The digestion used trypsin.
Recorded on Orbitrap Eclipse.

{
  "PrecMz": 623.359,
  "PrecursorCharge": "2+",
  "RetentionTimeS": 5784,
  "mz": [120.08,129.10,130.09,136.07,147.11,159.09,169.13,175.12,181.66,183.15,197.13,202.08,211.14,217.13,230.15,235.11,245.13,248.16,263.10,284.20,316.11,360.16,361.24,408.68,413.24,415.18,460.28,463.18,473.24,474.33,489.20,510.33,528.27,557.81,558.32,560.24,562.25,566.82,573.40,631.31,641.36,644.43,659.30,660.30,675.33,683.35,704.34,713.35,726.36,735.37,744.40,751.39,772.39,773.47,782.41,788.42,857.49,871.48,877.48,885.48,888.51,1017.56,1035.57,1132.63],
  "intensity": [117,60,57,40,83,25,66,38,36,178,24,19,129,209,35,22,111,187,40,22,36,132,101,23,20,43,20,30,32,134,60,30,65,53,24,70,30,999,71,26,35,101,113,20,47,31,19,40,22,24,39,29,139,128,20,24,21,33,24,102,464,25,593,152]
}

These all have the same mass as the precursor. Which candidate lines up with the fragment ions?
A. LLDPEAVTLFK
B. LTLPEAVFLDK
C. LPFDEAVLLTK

Answer: C

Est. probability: 99%
Marked peaks: 120.08 Imm-F | 129.10 y1-H2O | 130.09 y1-NH3 | 147.11 y1 | 183.15 a2 | 211.14 b2 | 217.13 internal-PF-CO | 230.15 y2-H2O | 235.11 internal-FD-CO | 245.13 internal-PF | 248.16 y2 | 263.10 internal-FD | 284.20 internal-AVL | 316.11 internal-DEA | 360.16 internal-PFD | 361.24 y3 | 415.18 internal-DEAV | 463.18 internal-FDEA | 473.24 b4 | 474.33 y4 | 489.20 internal-PFDE | 557.81 y10-H2O++ | 560.24 internal-PFDEA | 566.82 y10++ | 573.40 y5 | 644.43 y6 | 659.30 internal-PFDEAV | 744.40 a7 | 772.39 b7 | 773.47 y7 | 871.48 y8-NH3 | 885.48 b8 | 888.51 y8 | 1017.56 y9-H2O | 1035.57 y9 | 1132.63 y10